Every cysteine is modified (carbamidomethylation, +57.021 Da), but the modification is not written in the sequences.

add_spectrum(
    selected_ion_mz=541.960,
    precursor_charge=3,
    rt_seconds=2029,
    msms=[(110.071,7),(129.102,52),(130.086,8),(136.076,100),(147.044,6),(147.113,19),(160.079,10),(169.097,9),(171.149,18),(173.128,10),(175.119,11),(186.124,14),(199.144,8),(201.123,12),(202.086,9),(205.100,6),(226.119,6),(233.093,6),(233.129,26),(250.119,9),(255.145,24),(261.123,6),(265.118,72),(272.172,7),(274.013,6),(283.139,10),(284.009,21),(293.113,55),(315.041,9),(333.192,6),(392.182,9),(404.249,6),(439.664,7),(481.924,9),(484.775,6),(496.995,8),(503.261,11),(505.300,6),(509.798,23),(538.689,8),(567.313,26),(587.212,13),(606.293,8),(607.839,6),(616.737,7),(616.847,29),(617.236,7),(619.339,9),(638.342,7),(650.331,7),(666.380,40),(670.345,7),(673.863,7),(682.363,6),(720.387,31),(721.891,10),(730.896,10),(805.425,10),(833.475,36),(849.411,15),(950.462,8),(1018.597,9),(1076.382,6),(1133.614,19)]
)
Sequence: YEVVN(+0.98)GKLTNTGTVK (0.99)
PTMs: deamidation on N5
Formula: C71H118N18O25
Matched intensity: 66%
Bond coverage: 11 of 14
Taxon: Homo sapiens
Precursor neutral mass: 1622.858 Da
Annotation: y1-H2O (129.102); y1-NH3 (130.086); Imm-Y (136.076); y1 (147.113); int VV-CO (171.149); int TV-CO (173.128); int GK (186.124); int VV (199.144); int TV (201.123); a2 (265.118); b2 (293.113); b3 (392.182); y4 (404.249); b9²⁺ (503.261); y5 (505.300); y10²⁺ (509.798); y11²⁺ (567.313); y12-H2O²⁺ (607.839); y12²⁺ (616.847); y6 (619.339); y13²⁺ (666.380); y7 (720.387); y14-H2O²⁺ (721.891); y14²⁺ (730.896); y8 (833.475); y10 (1018.597); y11 (1133.614)

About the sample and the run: Source species: Homo sapiens. The proteins underwent trypsin digestion. Fragmentation mode: HCD.